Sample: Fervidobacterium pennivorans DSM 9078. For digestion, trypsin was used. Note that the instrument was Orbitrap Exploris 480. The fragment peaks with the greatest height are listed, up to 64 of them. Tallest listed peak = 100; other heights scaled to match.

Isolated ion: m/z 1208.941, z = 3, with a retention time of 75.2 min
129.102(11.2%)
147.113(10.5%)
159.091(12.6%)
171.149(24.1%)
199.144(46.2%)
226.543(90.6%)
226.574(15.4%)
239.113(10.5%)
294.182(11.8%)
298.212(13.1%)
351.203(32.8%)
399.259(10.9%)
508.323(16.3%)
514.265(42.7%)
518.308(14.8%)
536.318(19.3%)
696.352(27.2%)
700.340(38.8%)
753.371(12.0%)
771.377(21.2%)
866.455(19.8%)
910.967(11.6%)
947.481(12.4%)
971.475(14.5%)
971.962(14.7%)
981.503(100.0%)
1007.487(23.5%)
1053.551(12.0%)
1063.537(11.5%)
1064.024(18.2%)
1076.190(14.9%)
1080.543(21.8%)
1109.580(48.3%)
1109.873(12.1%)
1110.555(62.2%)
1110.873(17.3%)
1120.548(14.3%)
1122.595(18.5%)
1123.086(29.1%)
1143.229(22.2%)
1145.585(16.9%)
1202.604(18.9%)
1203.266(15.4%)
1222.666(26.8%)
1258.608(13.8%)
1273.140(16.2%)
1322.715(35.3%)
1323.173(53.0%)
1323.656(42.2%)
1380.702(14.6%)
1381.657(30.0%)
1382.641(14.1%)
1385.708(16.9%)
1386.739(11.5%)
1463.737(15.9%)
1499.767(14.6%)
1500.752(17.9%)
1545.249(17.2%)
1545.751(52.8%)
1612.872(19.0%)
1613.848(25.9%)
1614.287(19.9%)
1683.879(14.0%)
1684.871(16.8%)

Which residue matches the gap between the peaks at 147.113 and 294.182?
The gap is 147.069, which matches phenylalanine (F), residue mass 147.068.

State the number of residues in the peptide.
33 residues in total.

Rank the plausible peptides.
VVVTHC(cam)GIDVGEDGKTHHALNYIGAPLAWYGFK (prob. 99%)

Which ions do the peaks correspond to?
129.10 = y1-H2O | 147.11 = y1 | 159.09 = W immonium | 171.15 = a2 | 199.14 = b2 | 239.11 = int(TH) | 294.18 = y2 | 298.21 = b3 | 351.20 = y3 | 399.26 = b4 | 508.32 = a5 | 514.27 = y4 | 518.31 = b5-H2O | 536.32 = b5 | 696.35 = b6 | 700.34 = y5 | 753.37 = b7 | 771.38 = y6 | 866.46 = b8 | 910.97 = y16(2+) | 971.48 = b18(2+) | 981.50 = y8 | 1063.54 = b20(2+) | 1080.54 = b10 | 1109.58 = y10 | 1109.87 = y30(3+) | 1120.55 = b21(2+) | 1122.60 = y20(2+) | 1203.27 = p-NH3(3+) | 1222.67 = y11 | 1258.61 = b23(2+) | 1273.14 = y23(2+) | 1381.66 = b13 | 1385.71 = y12 | 1499.77 = y13 | 1545.25 = y28(2+) | 1545.75 = y28(2+) 13C | 1612.87 = y14 | 1683.88 = y15 | 1684.87 = y15 13C